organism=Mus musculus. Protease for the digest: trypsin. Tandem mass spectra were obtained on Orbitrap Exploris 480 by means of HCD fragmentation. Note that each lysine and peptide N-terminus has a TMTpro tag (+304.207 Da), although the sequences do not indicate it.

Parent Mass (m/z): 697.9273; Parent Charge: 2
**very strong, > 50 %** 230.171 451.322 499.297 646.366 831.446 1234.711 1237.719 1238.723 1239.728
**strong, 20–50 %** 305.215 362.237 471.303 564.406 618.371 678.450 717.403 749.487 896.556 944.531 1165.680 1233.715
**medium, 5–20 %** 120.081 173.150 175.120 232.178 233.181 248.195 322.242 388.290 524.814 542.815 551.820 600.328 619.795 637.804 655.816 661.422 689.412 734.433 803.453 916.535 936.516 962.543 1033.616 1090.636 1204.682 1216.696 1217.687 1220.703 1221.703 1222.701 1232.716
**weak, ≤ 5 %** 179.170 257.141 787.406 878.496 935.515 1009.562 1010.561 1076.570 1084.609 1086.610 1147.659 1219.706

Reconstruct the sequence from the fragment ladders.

Given a precursor m/z of 697.9273 and a charge of 2+, the neutral mass equals 1393.840 Da.

y ladder from the C-terminus, baseline water + proton = 19.018:
y1 451.322: +432.304 = K(+304.21)
y2 564.406: +113.084 = L/I
y3 678.450: +114.044 = N
y4 749.487: +71.037 = A
y5 896.556: +147.069 = F
y6 1033.616: +137.060 = H
Gap from the last y ion to MH+: 361.23 = G with the terminal +304.21

b ions, from the N-terminus, starting at a proton (1.007):
b1 362.237: +361.230 = G with the terminal +304.21
b2 499.297: +137.060 = H
b3 646.366: +147.069 = F
b4 717.403: +71.037 = A
b5 831.446: +114.043 = N
b6 944.531: +113.085 = L/I
How far from the last b ion to MH+ minus water? 432.31 = K(+304.21)

Matched peptide: GHFANLK. Calculated mass: 1393.833 Da. Caveat: nothing in these steps tells L from I.

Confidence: near certain, 99%
Annotated peaks:
m/z 451.322: y1+
m/z 564.406: y2+
m/z 678.450: y3+
m/z 749.487: y4+
m/z 896.556: y5+
m/z 1033.616: y6+
m/z 362.237: b1+
m/z 499.297: b2+
m/z 646.366: b3+
m/z 717.403: b4+
m/z 831.446: b5+
m/z 944.531: b6+
m/z 661.422: y3-NH3+
m/z 471.303: a2+
m/z 618.371: a3+
m/z 803.453: a5+
m/z 916.535: a6+
m/z 689.412: precursor-NH3++
m/z 120.081: Imm-F
m/z 305.215: whole tag